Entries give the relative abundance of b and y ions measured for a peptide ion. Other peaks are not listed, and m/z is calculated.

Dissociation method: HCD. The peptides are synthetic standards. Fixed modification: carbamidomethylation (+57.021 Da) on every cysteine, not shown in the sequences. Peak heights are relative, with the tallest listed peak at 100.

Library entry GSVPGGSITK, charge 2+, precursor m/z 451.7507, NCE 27
145.06 1 b2
147.11 3 y1
244.13 3 b3
248.16 1 y2
330.19 95 y7^2+
379.72 5 y8^2+
505.30 2 y5
562.32 10 y6
659.37 100 y7
758.44 1 y8

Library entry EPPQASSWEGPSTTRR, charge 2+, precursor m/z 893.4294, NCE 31
175.12 5 y1
523.25 1 b5
774.42 8 y7
780.38 9 y14^2+
828.91 100 y15^2+
883.39 1 b8
903.46 1 y8
1012.44 3 b9

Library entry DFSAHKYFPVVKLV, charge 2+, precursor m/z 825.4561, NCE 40
118.09 4 y1
231.17 25 y2
263.10 56 b2
350.13 35 b3
359.27 55 y3
421.17 4 b4
458.33 7 y4
498.73 6 b8^2+
547.26 13 b9^2+
558.23 100 b5
596.79 9 b10^2+
654.45 5 y6
686.33 89 b6
766.92 4 b13^2+
849.39 76 b7
996.46 62 b8
1093.51 6 b9
1192.58 15 b10
1291.65 8 b11

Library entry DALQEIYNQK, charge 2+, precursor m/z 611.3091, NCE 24
147.11 6 y1
187.07 43 b2
275.17 8 y2
300.16 44 b3
333.18 2 y5^2+
389.21 36 y3
428.21 16 b4
461.74 20 y7^2+
518.28 42 y8^2+
552.28 64 y4
553.80 1 y9^2+
557.26 26 b5
665.36 46 y5
670.34 14 b6
794.40 100 y6
833.40 6 b7
922.46 77 y7
947.45 1 b8
1035.55 12 y8
1075.51 1 b9

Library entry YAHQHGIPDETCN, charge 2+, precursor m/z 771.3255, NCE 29
293.09 36 y2
394.14 15 y3
404.20 8 b7^2+
625.28 16 b11^2+
694.31 20 b6
735.26 59 y6
807.39 100 b7
1148.51 12 b10

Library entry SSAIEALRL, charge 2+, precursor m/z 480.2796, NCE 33
132.10 1 y1
175.07 13 b2
246.11 16 b3
288.20 6 y2
357.73 2 y6^2+
359.19 2 b4
401.29 7 y3
472.32 35 y4
559.27 1 b6
601.37 100 y5
714.45 39 y6
785.49 30 y7
828.46 1 b8
872.52 3 y8

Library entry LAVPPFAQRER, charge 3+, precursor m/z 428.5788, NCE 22
175.12 1 y1
185.13 22 b2
284.20 4 b3
452.24 11 y7^2+
500.77 100 y8^2+
550.30 49 y9^2+
585.82 25 y10^2+
903.48 1 y7

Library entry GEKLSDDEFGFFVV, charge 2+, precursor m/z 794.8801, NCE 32
118.09 11 y1
187.07 7 b2
217.15 86 y2
315.17 8 b3
364.22 6 y3
428.25 15 b4
437.69 2 b8^2+
511.23 5 b9^2+
515.28 10 b5
539.74 10 b10^2+
613.27 12 b11^2+
630.31 12 b6
745.34 16 b7
874.38 24 b8
1021.45 23 b9
1078.47 65 b10
1225.54 100 b11
1372.61 54 b12
1471.67 2 b13

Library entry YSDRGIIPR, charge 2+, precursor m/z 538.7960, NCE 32
175.12 32 y1
251.10 7 b2
272.17 32 y2
346.67 1 b6^2+
356.23 100 y6^2+
366.13 2 b3
385.26 13 y3
413.75 14 y7^2+
451.74 1 b8^2+
457.26 7 y8^2+
498.34 5 y4
522.23 12 b4
555.36 41 y5
579.25 2 b5
692.34 19 b6
805.42 52 b7
902.47 7 b8